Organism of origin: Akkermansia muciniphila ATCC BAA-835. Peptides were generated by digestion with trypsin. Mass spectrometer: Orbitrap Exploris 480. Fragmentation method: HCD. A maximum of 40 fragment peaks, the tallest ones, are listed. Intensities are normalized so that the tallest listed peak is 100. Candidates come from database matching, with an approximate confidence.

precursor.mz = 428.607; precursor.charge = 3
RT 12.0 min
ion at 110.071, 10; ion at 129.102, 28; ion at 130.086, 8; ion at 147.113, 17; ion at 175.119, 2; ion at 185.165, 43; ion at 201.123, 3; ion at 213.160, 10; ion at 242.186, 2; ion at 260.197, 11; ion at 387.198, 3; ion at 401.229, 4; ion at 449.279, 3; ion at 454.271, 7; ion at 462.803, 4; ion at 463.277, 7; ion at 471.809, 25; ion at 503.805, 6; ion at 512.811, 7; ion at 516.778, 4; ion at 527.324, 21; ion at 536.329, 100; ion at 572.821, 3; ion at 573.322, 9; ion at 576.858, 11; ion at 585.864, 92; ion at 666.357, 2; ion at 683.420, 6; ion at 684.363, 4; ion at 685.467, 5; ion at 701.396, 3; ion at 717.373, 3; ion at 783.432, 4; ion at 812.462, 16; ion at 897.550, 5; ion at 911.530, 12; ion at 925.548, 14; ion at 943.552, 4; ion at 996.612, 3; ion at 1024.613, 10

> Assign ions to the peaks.
ion	m/z
y1	147.113
y2	260.197
y8++	471.809
y9++	536.329
y10++	585.864
b2	213.160
b9	1024.613
b9++	512.811
y1-H2O	129.102
y1-NH3	130.086
y2-H2O	242.186
y8-H2O++	462.803
y9-H2O++	527.324
y10-H2O++	576.858
b9-H2O++	503.805
a2	185.165
internal LS	201.123
internal ETR	387.198

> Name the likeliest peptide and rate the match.
IVETRPLSKLK, 99%

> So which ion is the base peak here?
The signal at m/z 536.329 is annotated y9++: the last 9 residues (ETRPLSKLK), charge 2+.